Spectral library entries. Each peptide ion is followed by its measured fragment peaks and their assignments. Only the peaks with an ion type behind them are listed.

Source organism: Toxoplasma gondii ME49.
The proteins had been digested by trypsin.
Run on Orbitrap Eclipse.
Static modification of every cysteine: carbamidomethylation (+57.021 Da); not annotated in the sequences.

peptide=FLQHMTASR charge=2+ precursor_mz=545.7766
84.044	14	Q-NH3 immonium
86.096	16	L/I immonium
101.071	32	Q immonium
110.071	19	H immonium
120.081	39	F immonium
158.092	3	y1-NH3
175.119	14	y1
233.165	53	a2
242.150	4	LQ internal
261.160	13	b2
262.151	5	y2
269.107	3	HM internal
333.189	8	y3
342.667	4	y6-H2O++
351.672	38	y6++
389.219	7	b3
406.696	38	b7-NH3++
407.189	34	y7-NH3++
415.701	9	y7++
434.236	32	y4
472.244	16	y8++
498.283	6	a4
526.277	6	b4
536.772	15	prec-H2O++
565.276	66	y5
657.315	4	b5
684.323	4	y6-H2O
685.311	4	y6-NH3
702.335	100	y6
812.381	6	b7-NH3
813.366	17	y7-NH3
830.393	69	y7
943.474	5	y8
Match probability: 0.99

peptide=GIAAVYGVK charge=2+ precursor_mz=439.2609
84.080	33	K-NH3 immonium
86.096	93	L/I immonium
115.086	9	AA-CO internal
129.102	26	y1-H2O
130.086	20	y1-NH3
136.075	23	Y immonium
143.082	6	AA internal
143.118	100	a2
147.113	21	y1
171.113	24	b2
242.151	13	b3
303.203	12	y3
320.162	5	VYG internal
391.195	5	AVYG internal
466.268	21	y4
565.335	14	y5
636.372	18	y6
707.409	48	y7
Match probability: 0.99

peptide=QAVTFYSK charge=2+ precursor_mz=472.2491
84.044	21	Q-NH3 immonium
84.080	30	K-NH3 immonium
101.071	13	a1
120.081	27	F immonium
129.102	53	y1-H2O
130.086	19	y1-NH3
136.075	38	Y immonium
147.113	46	y1
172.108	13	a2
173.128	11	VT-CO internal
182.092	28	b2-H2O
183.077	13	b2-NH3
183.112	9	VT-H2O internal
200.103	10	b2
201.123	15	VT internal
216.134	17	y2-H2O
221.128	18	TF-CO internal
234.145	73	y2
249.124	18	TF internal
251.103	17	YS internal
281.161	13	b3-H2O
282.145	10	b3-NH3
382.208	16	b4-H2O
383.193	18	b4-NH3
397.209	63	y3
412.186	8	TFY internal
463.244	86	prec-H2O++
529.277	33	b5-H2O
544.277	54	y4
645.325	100	y5
692.339	11	b6-H2O
744.394	47	y6
779.375	9	b7-H2O
815.430	12	y7
Match probability: 0.99

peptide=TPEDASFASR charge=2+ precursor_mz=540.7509
84.044	24	E-H2O immonium
102.055	22	E immonium
120.081	11	F immonium
171.113	29	a2
175.119	48	y1
199.108	33	b2
333.184	9	y3
342.130	16	PED internal
480.254	15	y4
481.221	16	y9-H2O++
490.228	83	y9++
567.288	28	y5
638.325	40	y6
753.352	81	y7
864.388	24	y8-H2O
882.394	100	y8
979.444	16	y9
Match probability: 0.99